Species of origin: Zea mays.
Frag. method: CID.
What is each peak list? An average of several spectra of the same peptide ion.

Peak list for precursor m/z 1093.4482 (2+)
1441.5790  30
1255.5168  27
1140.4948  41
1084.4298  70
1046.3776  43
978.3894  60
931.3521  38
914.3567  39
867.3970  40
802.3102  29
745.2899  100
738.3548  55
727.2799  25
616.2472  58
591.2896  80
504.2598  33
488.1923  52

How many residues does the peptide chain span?
Length: 20 residues.

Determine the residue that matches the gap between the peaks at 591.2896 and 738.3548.
The two peaks differ by 147.0652; this matches phenylalanine (F), residue mass 147.0684.

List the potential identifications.
#1 TEGAEQEGEDGSEEFSEDLK (high)

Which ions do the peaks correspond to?
b5 488.1923
y4 504.2598
y5 591.2896
b6 616.2472
b7-H2O 727.2799
y6 738.3548
b7 745.2899
b8 802.3102
y7 867.3970
y16²⁺ 914.3567
b9 931.3521
y18²⁺ 978.3894
b10 1046.3776
prec-H2O²⁺ 1084.4298
y10 1140.4948
y11 1255.5168
y13 1441.5790

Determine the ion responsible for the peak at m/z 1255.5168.
m/z 1255.5168 is assigned as y11, that is, the last 11 residues (DGSEEFSEDLK), charge 1+.

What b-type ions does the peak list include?
b5, b6, b7, b8, b9 and b10.

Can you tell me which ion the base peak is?
For m/z 745.2899, the assignment is b7: the first 7 residues (TEGAEQE), charge 1+.

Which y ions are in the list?
y4, y5, y6, y7, y10, y11, y13, y16 and y18.